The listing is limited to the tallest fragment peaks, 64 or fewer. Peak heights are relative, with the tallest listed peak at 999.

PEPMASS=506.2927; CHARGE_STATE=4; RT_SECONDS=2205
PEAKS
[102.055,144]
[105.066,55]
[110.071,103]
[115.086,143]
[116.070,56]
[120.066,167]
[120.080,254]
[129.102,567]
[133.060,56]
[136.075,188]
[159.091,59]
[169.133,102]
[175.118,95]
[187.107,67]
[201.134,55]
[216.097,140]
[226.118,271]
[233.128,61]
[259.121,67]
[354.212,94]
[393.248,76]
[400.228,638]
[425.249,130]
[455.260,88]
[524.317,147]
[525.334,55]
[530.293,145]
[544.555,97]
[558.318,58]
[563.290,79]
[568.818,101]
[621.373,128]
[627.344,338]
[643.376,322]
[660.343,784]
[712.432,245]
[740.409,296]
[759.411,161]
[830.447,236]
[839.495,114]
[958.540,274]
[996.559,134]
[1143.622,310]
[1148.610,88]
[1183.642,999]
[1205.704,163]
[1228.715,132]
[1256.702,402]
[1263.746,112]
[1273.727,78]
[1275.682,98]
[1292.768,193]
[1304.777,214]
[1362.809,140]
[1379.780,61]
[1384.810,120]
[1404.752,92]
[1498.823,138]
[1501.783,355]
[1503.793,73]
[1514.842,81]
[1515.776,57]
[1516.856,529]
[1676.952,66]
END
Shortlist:
  SQSKVLPVPQKAVPYPQR, probability 0.99
Molecular formula: C92H152N26O25 | Precursor error: -0.2 ppm | Explained intensity: 42% | Bonds covered: 11 of 17 | Protein: Beta-casein (CSN2, P02666) | Location: 181-198 | Neutral mass: 2021.142 Da | Order taken from the database: S1-Q2, S3-V5, P7-V8, P9-Q10, P16-Q17
Fragment annotation:
136.075 → imm. Y
175.118 → y_1
216.097 → b_2
354.212 → int PQK
400.228 → y_3
425.249 → int PQKA
524.317 → int PQKAV
530.293 → b_5
563.290 → y_4
621.373 → int PVPQKA
643.376 → b_6
660.343 → y_5
759.411 → y_6
830.447 → y_7
839.495 → b_8
958.540 → y_8
1183.642 → y_10
1263.746 → b_12
1362.809 → b_13
1379.780 → y_12

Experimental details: Sample organism: Mus musculus. Was there a digestion step? No, the peptides were measured without protease treatment. Note that the instrument was Q Exactive.